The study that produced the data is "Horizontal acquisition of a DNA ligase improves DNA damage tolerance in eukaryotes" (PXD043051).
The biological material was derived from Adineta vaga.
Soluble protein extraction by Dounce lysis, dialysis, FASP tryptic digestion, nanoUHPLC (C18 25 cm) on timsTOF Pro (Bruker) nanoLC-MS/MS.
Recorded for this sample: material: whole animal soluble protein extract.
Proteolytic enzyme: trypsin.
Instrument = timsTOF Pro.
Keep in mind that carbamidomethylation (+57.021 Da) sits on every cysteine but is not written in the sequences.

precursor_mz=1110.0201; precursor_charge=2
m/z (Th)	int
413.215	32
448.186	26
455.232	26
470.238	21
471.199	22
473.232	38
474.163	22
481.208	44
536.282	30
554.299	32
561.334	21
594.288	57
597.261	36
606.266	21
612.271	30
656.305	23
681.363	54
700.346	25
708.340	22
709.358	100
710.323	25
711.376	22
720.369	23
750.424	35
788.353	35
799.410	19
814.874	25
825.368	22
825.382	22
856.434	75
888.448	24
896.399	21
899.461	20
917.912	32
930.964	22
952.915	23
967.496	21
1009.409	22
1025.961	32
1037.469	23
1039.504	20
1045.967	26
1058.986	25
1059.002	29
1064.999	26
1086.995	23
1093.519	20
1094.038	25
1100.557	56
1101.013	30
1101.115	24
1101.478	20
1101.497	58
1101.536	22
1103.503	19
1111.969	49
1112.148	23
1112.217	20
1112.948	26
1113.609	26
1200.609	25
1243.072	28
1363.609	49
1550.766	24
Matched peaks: y4 481.208 | y5 594.288 | y11 1363.609 | b5 473.232 | b7 709.358 | b8 856.434 | b10 1100.557 | y9-H2O 1101.478 | b5-H2O 455.232 | b6-H2O 554.299 | a7 681.363 | prec-H2O++ 1101.013 | prec-NH3++ 1101.497 | internal ISSC 448.186
Assignment: AVSNTVHFPFHSWDISSCK
Match confidence: strong
Mods: only the fixed ones
Mass error: -0.4 ppm
Intensity explained: 35%
Cleavages seen: 6 of 18
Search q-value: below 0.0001
Observed mass: 2218.026 Da
Residues the ladder does not order: A1-T5, V6-H7, P9-F10, H11-D14, S16-K19